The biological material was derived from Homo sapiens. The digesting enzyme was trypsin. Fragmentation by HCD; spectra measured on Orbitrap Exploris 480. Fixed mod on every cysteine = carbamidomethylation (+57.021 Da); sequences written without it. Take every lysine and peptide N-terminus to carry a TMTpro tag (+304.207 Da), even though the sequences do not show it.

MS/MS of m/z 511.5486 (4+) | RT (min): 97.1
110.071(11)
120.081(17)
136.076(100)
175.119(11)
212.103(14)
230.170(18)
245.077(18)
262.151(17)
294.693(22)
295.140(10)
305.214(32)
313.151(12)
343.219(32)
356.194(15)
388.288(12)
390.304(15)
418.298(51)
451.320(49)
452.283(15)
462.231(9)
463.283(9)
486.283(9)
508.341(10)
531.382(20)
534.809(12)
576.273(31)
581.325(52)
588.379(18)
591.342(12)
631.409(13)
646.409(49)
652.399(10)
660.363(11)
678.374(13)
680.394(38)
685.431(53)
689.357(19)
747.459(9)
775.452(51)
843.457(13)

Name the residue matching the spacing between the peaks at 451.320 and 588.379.
Observed 137.059, residue mass 137.059, matched to histidine (H).

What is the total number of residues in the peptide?
Number of residues: 13.

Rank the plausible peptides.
{"LLDELSPNTAPHK": "99%"}

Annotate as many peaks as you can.
451.320  y1+
588.379  y2+
294.693  y2++
685.431  y3+
343.219  y3++
486.283  y6++
534.809  y7++
418.298  b1+
531.382  b2+
646.409  b3+
775.452  b4+
390.304  a1+
747.459  a4+
212.103  PN internal
245.077  DE internal
295.140  PNT-H2O internal
313.151  PNT internal
110.071  imm(H)
305.214  cleaved tag

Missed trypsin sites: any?
No site was missed.

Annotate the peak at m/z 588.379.
The signal at m/z 588.379 corresponds to y2+, namely the last 2 residues (HK), charge 1+.

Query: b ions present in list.
b1, b2, b3 and b4.

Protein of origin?
Ferrochelatase, mitochondrial (FECH, P22830), residues 146 to 158.